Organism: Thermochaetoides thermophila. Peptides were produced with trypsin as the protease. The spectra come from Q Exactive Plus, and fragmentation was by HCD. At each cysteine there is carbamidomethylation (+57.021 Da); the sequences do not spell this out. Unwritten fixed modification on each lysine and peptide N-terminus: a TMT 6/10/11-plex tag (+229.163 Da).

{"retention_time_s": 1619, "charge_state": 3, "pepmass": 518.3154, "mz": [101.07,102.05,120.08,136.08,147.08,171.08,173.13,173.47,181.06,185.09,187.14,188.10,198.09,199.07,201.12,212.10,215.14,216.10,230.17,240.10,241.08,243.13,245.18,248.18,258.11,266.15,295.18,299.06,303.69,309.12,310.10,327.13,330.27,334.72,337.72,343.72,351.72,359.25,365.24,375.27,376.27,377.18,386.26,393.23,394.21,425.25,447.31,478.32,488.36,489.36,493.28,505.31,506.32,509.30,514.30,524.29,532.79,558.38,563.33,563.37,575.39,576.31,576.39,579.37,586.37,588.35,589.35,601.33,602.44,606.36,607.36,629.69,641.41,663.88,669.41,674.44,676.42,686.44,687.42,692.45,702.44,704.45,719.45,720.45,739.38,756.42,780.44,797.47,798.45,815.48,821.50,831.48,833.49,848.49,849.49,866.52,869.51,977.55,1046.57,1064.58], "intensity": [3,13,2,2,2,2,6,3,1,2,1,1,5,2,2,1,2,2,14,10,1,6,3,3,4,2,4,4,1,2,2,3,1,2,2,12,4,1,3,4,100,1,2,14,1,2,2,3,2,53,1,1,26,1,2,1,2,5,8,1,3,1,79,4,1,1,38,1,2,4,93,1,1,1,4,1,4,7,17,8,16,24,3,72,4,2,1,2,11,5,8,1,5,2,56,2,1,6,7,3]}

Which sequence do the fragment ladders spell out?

Precursor m/z 518.3154 at 3+ works out to 1551.924 Da neutral mass.

y-ion series, C-terminus onward, starting at 19.018 (water plus a proton):
y1 376.27: +357.25 = K(+229.16)
y2 489.36: +113.09 = L/I
y3 576.39: +87.03 = S
y4 704.45: +128.06 = Q
y5 833.49: +129.04 = E
Mass difference, last y ion to MH+: 719.44 = a stretch that the mass alone does not identify

b series, N-terminal end first, starting from the mass of a proton (1.007):
b1 393.23: +392.22 = Y with the terminal +229.16
b2 506.32: +113.09 = L/I
b3 607.36: +101.04 = T
b4 720.45: +113.09 = L/I
b5 849.49: +129.04 = E
b6 977.55: +128.06 = Q
b7 1064.58: +87.03 = S
The gap from the last b ion to the whole peptide (MH+, less water) is 470.34, which corresponds to possibly K(+229.16) + L/I

The peptide assignment is YLTLEQSLK, for which the calculated mass is 1551.928 Da. Note that the steps do not separate L from I.

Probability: 0.99
Fragment annotation:
y1 376.27
y2 489.36
y2++ 245.18
y3 576.39
y4 704.45
y5 833.49
b1 393.23
b2 506.32
b3 607.36
b4 720.45
b5 849.49
b6 977.55
b7 1064.58
y1-NH3 359.25
y3-H2O 558.38
y4-H2O 686.44
y4-NH3 687.42
y4-H2O++ 343.72
y5-H2O 815.48
b3-H2O 589.35
b4-H2O 702.44
b5-H2O 831.48
b7-H2O 1046.57
a1 365.24
a2 478.32
a3 579.37
a4 692.45
a5 821.50
SL-CO internal 173.13
LT-CO internal 187.14
QS-CO internal 188.10
QS-H2O internal 198.09
SL internal 201.12
LT internal 215.14
QS internal 216.10
EQ-H2O internal 240.10
LE internal 243.13
EQ internal 258.11
imm(Q) 101.07
imm(E) 102.05
imm(Y) 136.08
intact tag 230.17